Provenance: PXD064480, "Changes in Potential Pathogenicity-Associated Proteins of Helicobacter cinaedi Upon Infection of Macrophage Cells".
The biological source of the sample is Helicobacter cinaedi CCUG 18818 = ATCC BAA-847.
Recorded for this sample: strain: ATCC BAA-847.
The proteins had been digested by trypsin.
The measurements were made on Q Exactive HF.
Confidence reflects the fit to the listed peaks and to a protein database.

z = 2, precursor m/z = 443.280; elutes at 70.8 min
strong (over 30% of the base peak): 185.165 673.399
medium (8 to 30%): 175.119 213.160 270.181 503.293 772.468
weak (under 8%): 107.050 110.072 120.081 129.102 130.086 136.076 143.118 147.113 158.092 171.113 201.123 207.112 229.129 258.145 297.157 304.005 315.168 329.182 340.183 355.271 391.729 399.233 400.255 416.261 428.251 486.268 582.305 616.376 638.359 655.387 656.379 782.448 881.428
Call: LVGISGLAR 0.99
Formula: C39H72N12O11
Monoisotopic mass: 884.5444 Da
Cleavages seen: 6 of 8
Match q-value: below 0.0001
From protein: GTP cyclohydrolase 1 (folE, A0ABN0BBA7)
Organism: Helicobacter cinaedi
Observed mass: 884.545 Da
Order not shown by the fragments: G6-A8
Fragment ions:
y1+	175.12
y4+	416.26
y5+	503.29
y6+	616.38
y7+	673.40
y8+	772.47
b2+	213.16
b3+	270.18
y1-NH3+	158.09
y2-NH3+	229.13
y4-NH3+	399.23
y5-NH3+	486.27
y7-H2O+	655.39
y7-NH3+	656.38
a2+	185.17
int GI-CO	143.12
int GI	171.11
int IS	201.12
int GIS	258.15
int GISG	315.17
int SGLA	329.18